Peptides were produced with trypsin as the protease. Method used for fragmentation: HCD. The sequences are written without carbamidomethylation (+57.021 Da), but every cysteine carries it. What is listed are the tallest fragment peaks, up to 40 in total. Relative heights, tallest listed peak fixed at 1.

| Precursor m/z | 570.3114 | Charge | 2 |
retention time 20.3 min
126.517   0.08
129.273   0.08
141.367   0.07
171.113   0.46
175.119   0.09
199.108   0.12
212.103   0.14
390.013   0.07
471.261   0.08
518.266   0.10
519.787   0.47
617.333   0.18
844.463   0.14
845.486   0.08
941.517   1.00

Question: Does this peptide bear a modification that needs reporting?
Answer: Nope.

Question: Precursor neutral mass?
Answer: By the relation M = (m/z − 1.00728) × 2, M is 1138.608 Da.

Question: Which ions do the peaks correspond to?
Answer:
y8 941.517
y9^2 519.787
a2 171.113
y5 617.333
internal PN 212.103
y7 844.463
b2 199.108
y4 518.266
y1 175.119
y8^2 471.261

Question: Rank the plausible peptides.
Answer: TPPNIVNTQR (confidence 0.99)

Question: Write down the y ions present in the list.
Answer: y1, y4, y5, y7, y8 and y9.

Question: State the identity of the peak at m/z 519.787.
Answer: m/z 519.787 is assigned as y9^2, that is, the last 9 residues (PPNIVNTQR), charge 2+.

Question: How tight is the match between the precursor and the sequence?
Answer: Calculated m/z: 570.3120; error: -1.1 ppm.